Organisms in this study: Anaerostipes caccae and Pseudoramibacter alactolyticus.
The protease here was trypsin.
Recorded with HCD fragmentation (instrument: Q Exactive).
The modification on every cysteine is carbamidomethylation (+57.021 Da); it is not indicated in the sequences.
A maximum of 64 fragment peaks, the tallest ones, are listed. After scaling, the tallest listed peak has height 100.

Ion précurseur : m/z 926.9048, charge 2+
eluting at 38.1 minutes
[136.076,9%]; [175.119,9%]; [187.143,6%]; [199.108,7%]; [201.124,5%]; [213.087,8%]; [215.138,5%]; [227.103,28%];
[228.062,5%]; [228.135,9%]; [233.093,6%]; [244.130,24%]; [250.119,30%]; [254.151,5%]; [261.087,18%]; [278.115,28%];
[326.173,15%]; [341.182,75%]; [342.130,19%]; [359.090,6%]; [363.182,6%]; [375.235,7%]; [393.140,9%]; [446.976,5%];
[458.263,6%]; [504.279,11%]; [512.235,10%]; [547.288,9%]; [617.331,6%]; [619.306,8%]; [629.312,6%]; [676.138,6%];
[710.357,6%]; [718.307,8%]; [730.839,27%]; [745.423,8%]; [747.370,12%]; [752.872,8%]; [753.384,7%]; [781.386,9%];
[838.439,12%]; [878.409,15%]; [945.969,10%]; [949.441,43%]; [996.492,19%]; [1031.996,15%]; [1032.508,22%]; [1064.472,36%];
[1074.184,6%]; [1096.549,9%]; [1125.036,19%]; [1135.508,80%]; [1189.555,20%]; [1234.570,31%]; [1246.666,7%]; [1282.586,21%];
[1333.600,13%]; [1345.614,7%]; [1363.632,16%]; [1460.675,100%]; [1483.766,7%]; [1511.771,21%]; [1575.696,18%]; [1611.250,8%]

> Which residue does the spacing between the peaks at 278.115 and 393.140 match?
The interval measures 115.025 and matches aspartate (D), residue mass 115.027.

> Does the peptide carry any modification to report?
No, none.

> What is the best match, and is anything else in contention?
NYDPEVADAMQDELSR
Match confidence: 99%

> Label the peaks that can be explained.
Y immonium (136.076), y1 (175.119), internal-PE-CO (199.108), internal-LS (201.124), internal-DP (213.087), internal-PE (227.103), a2 (250.119), b2-NH3 (261.087), b2 (278.115), internal-PEV (326.173), internal-DPE (342.130), y3 (375.235), b3 (393.140), y4 (504.279), internal-PEVAD (512.235), y5 (619.306), b6 (718.307), y13++ (730.839), y6 (747.370), y7 (878.409), y8 (949.441), y9 (1064.472), y10 (1135.508), y11 (1234.570), y12-H2O (1345.614), y12 (1363.632), y13 (1460.675), y14 (1575.696)